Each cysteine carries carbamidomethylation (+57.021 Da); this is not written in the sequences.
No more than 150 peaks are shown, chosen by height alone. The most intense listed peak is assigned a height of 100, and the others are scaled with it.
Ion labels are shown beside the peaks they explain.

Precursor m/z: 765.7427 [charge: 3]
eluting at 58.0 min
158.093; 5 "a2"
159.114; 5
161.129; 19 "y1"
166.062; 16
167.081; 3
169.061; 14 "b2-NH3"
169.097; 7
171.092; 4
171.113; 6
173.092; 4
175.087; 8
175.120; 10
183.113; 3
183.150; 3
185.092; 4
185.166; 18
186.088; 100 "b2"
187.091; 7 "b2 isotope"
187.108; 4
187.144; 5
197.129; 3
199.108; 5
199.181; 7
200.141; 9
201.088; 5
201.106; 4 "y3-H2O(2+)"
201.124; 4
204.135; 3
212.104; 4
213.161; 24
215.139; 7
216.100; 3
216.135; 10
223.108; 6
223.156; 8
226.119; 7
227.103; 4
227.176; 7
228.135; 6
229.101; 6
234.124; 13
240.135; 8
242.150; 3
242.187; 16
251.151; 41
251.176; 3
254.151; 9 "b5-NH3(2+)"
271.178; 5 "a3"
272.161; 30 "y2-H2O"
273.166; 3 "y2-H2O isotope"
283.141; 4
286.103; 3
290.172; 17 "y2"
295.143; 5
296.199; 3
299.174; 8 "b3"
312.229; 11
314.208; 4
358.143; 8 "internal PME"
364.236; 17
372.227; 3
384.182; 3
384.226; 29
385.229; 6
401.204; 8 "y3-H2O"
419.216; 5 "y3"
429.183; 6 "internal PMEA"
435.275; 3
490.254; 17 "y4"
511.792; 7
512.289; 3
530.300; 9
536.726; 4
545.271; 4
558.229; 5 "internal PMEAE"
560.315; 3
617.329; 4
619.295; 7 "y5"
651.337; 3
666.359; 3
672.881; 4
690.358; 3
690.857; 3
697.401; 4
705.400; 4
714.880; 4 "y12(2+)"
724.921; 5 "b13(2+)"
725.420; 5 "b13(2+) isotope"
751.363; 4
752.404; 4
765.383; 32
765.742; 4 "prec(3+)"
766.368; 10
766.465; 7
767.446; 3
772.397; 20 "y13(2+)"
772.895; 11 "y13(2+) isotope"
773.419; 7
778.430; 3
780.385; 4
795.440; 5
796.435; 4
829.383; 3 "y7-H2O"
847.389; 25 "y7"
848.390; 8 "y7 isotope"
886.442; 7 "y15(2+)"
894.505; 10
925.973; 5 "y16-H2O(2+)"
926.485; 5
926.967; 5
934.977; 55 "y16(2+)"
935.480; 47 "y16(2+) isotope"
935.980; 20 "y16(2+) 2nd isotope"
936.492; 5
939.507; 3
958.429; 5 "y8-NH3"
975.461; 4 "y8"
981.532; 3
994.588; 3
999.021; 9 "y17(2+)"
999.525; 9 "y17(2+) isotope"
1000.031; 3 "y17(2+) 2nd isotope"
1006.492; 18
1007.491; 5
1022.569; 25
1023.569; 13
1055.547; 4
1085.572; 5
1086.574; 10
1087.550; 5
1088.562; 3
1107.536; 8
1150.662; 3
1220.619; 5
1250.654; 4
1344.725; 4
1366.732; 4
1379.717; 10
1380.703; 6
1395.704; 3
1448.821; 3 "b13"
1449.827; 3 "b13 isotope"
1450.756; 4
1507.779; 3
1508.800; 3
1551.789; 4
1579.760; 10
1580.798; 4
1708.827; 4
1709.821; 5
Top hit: ANIKPLDDRVVVQPMEAEEK[Methyl]
Certainty: possible
Other contenders: ANIKPLDDRVVVQPMEAEE[Methyl]K (unlikely)
Source protein: Co-chaperonin GroES (groES, Q1PY42)
Taxon: Kuenenia stuttgartiensis

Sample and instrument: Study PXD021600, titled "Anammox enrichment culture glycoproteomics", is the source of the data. Species listed for the study: Candidatus Kuenenia stuttgartensis and Candidatus Brocadia sapporoensis. Sample details: material: enrichment culture biomass. Proteins were proteolysed with trypsin. Fragmentation by HCD; spectra measured on Q Exactive.